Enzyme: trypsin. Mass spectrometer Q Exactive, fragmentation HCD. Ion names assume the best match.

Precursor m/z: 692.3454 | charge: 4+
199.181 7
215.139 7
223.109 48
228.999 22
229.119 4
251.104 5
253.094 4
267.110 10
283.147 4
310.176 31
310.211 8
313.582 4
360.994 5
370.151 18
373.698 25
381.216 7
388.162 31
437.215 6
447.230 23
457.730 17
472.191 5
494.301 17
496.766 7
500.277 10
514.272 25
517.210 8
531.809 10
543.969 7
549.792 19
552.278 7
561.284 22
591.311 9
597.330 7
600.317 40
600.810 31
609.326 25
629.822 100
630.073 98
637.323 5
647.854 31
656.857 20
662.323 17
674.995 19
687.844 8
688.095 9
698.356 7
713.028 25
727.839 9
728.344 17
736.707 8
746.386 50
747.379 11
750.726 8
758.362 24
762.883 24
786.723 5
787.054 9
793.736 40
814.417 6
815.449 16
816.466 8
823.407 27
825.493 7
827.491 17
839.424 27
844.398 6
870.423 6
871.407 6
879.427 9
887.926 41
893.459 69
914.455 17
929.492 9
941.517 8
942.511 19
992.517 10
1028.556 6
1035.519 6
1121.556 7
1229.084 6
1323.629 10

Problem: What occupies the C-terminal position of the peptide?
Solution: Lysine, written K.

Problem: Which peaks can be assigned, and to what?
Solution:
m/z 310.18: y2
m/z 381.22: y3
m/z 494.30: y4
m/z 609.33: y5
m/z 746.39: y6
m/z 373.70: y6^2
m/z 893.46: y7
m/z 447.23: y7^2
m/z 992.52: y8
m/z 496.77: y8^2
m/z 1121.56: y9
m/z 561.28: y9^2
m/z 1323.63: y11
m/z 662.32: y11^2
m/z 727.84: y12^2
m/z 870.42: y15^2
m/z 713.03: y19^3
m/z 750.73: y20^3
m/z 793.74: y21^3
m/z 839.42: y22^3
m/z 629.82: y22^4
m/z 251.10: b2
m/z 388.16: b3
m/z 517.21: b4
m/z 914.46: b8
m/z 457.73: b8^2
m/z 514.27: b9^2
m/z 549.79: b10^2
m/z 600.32: b11^2
m/z 656.86: b12^2
m/z 823.41: b15^2
m/z 887.93: b16^2
m/z 758.36: b20^3
m/z 1229.08: b22^2
m/z 591.31: y5-H2O
m/z 552.28: y9-H2O^2
m/z 370.15: b3-H2O
m/z 647.85: b12-H2O^2
m/z 879.43: b16-NH3^2
m/z 223.11: a2
m/z 687.84: precursor-H2O^4
m/z 688.10: precursor-NH3^4
m/z 215.14: internal TL
m/z 229.12: internal EV
m/z 253.09: internal HD
m/z 267.11: internal HE
m/z 437.22: internal HEIG
m/z 630.07: y22^4 iso1

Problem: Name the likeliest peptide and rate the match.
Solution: SYHEIGRAIATLMSDEVFHDIAYK
Estimated confidence: firm, 99%